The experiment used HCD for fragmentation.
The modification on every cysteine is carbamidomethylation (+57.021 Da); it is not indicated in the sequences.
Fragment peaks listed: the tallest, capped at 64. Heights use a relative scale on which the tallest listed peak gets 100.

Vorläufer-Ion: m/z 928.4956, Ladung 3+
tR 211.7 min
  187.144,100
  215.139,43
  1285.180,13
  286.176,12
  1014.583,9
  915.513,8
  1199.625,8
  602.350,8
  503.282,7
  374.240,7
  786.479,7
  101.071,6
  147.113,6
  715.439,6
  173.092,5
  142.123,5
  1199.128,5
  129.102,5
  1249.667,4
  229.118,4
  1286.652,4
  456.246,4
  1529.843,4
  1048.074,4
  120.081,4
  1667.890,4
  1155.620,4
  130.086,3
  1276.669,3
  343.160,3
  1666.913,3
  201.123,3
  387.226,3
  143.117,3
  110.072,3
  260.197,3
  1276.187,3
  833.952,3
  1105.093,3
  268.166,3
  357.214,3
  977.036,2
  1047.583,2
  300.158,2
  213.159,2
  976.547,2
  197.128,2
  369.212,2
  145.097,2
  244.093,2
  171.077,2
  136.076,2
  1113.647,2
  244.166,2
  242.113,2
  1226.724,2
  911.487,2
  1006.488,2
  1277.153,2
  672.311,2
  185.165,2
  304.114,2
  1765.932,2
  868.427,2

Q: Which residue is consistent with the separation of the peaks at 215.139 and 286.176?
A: Gap 71.037: alanine (A), residue mass 71.037.

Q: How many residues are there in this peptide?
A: Its length is 27 residues.

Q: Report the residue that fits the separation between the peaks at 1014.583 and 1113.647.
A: Peak-to-peak difference 99.064; matches valine (V), residue mass 99.068.

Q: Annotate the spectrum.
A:
ion	m/z
immonium H	110.072
y1-H2O	129.102
y1-NH3	130.086
int. AT-CO	145.097
y1	147.113
int. AT	173.092
int. LV-CO	185.165
a2	187.144
b2-H2O	197.128
int. DL-CO	201.123
int. LV	213.159
b2	215.139
int. DL	229.118
int. EN	244.093
y2	260.197
b3-H2O	268.166
b3	286.176
int. VEA	300.158
int. STD	304.114
int. VEN	343.160
y3-NH3	357.214
b4-H2O	369.212
y3	374.240
b4	387.226
b5-H2O	456.246
y4	503.282
y5	602.350
b7-H2O	672.311
y6	715.439
y7	786.479
y15^2	833.952
y8	915.513
y18^2	976.547
y9	1014.583
y20^2	1047.583
y21^2	1105.093
y10	1113.647
y22^2	1155.620
y23^2	1199.128
y23^2 M+1	1199.625
y11	1226.724
y24^2	1249.667
y25-H2O^2	1276.187
y25-NH3^2	1276.669
y25^2	1285.180
y14	1529.843
y15	1666.913

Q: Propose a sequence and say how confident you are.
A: {"TIATSTDAASVVHSTDLVVEAIVENLK": "99%"}

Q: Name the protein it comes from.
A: Hydroxyacyl-coenzyme A dehydrogenase, mitochondrial (HADH, Q16836), residues 99 to 125.

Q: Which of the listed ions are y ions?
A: y1, y2, y3, y4, y5, y6, y7, y8, y9, y10, y11, y14, y15, y18, y20, y21, y22, y23, y24 and y25.

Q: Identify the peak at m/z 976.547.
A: The signal at m/z 976.547 corresponds to y18^2, namely the last 18 residues (SVVHSTDLVVEAIVENLK), charge 2+.